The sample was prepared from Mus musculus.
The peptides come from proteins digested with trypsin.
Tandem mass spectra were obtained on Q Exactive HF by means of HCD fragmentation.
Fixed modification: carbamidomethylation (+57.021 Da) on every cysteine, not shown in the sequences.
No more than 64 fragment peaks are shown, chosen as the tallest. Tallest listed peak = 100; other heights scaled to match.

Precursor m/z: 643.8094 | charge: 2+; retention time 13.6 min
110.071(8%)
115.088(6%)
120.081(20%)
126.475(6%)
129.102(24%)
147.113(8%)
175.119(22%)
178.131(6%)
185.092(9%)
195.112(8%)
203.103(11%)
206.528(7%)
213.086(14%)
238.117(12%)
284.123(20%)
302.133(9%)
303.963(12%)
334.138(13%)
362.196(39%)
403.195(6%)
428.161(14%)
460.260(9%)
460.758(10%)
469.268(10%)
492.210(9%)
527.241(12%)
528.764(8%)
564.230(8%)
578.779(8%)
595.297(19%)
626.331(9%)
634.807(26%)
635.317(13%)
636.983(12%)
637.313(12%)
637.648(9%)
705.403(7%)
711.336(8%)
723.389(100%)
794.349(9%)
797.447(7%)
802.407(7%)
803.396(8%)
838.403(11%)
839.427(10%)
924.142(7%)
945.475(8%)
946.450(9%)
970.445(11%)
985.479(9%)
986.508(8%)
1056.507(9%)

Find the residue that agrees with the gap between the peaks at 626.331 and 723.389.
Peak-to-peak difference 97.058; matches proline (P), residue mass 97.053.

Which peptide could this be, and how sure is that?
ETAFDPHEGRK
Confidence: confident

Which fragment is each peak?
{"imm. H": 110.071, "imm. F": 120.081, "y1-H2O": 129.102, "y1": 147.113, "a2": 203.103, "b2-H2O": 213.086, "b3-H2O": 284.123, "b3": 302.133, "internal AFD": 334.138, "y6^2": 362.196, "y9^2": 528.764, "b5": 564.230, "y5": 626.331, "prec-H2O^2": 634.807, "y6": 723.389, "y7": 838.403, "y8": 985.479, "y9": 1056.507}

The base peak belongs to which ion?
What appears at m/z 723.389 is y6, namely the last 6 residues (PHEGRK), charge 1+.

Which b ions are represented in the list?
b3 and b5.

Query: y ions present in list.
y1, y5, y6, y7, y8 and y9.

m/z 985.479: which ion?
What appears at m/z 985.479 is y8, namely the last 8 residues (FDPHEGRK), charge 1+.